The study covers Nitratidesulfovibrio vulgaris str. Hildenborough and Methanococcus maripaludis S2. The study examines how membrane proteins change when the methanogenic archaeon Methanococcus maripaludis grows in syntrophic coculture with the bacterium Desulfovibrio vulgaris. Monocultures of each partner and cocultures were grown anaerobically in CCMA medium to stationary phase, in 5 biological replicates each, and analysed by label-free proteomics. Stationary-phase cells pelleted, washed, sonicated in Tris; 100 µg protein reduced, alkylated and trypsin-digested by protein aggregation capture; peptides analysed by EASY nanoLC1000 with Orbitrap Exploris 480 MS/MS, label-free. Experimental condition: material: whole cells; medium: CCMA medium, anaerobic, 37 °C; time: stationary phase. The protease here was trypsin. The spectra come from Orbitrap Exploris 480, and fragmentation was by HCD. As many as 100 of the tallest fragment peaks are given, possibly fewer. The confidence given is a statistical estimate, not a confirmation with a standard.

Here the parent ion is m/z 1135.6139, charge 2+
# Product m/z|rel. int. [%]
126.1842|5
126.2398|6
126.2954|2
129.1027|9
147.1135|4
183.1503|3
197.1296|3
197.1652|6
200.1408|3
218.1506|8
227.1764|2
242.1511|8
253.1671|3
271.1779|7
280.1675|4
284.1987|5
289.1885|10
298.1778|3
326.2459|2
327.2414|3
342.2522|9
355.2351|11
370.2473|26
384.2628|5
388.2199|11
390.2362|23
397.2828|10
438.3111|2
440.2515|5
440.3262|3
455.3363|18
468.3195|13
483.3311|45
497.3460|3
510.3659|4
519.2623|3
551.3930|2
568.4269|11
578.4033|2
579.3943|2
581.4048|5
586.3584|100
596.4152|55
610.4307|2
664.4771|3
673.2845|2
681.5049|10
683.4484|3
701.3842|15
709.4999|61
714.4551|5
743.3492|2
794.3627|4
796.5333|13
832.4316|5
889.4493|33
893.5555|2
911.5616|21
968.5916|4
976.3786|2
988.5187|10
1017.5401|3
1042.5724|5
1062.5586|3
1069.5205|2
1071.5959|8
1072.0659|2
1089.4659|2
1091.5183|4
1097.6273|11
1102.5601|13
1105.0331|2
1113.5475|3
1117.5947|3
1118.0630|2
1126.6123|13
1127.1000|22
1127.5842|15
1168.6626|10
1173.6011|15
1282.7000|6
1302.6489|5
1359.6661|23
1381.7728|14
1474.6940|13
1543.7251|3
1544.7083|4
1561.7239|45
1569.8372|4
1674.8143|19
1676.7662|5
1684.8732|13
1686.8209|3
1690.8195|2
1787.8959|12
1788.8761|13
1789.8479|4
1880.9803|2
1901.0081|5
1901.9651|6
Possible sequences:
1) KAAVILISDGEANVGMDPVTAAK (99%)
Elemental formula: C98H168N26O33S
Error: +6.4 ppm
Observed mass: 2269.213 Da
Peak assignments:
m/z 129.1027: y1-H2O
m/z 147.1135: y1
m/z 197.1296: int(PV)
m/z 200.1408: b2
m/z 218.1506: y2
m/z 227.1764: int(IL)
m/z 242.1511: int(AAV)
m/z 253.1671: b3-H2O
m/z 271.1779: b3
m/z 280.1675: int(PVT-H2O)
m/z 284.1987: int(AVI)
m/z 289.1885: y3
m/z 298.1778: int(PVT)
m/z 326.2459: int(VIL)
m/z 342.2522: a4
m/z 355.2351: int(AAVI)
m/z 370.2473: b4
m/z 390.2362: y4
m/z 397.2828: int(AVIL)
m/z 440.2515: int(PVTAA)
m/z 455.3363: a5
m/z 483.3311: b5
m/z 578.4033: b6-H2O
m/z 579.3943: b6-NH3
m/z 586.3584: y6
m/z 596.4152: b6
m/z 681.5049: a7
m/z 701.3842: y7
m/z 709.4999: b7
m/z 796.5333: b8
m/z 832.4316: y8
m/z 889.4493: y9
m/z 893.5555: b9-H2O
m/z 911.5616: b9
m/z 968.5916: b10
m/z 988.5187: y10
m/z 1062.5586: b22++
m/z 1097.6273: b11
m/z 1102.5601: y11
m/z 1126.6123: precursor-H2O++
m/z 1127.1000: precursor-NH3++
m/z 1168.6626: b12
m/z 1173.6011: y12
m/z 1282.7000: b13
m/z 1302.6489: y13
m/z 1359.6661: y14
m/z 1381.7728: b14
m/z 1474.6940: y15
m/z 1543.7251: y16-H2O
m/z 1544.7083: y16-NH3
m/z 1561.7239: y16
m/z 1569.8372: b16
m/z 1674.8143: y17
m/z 1684.8732: b17
m/z 1787.8959: y18
m/z 1880.9803: b19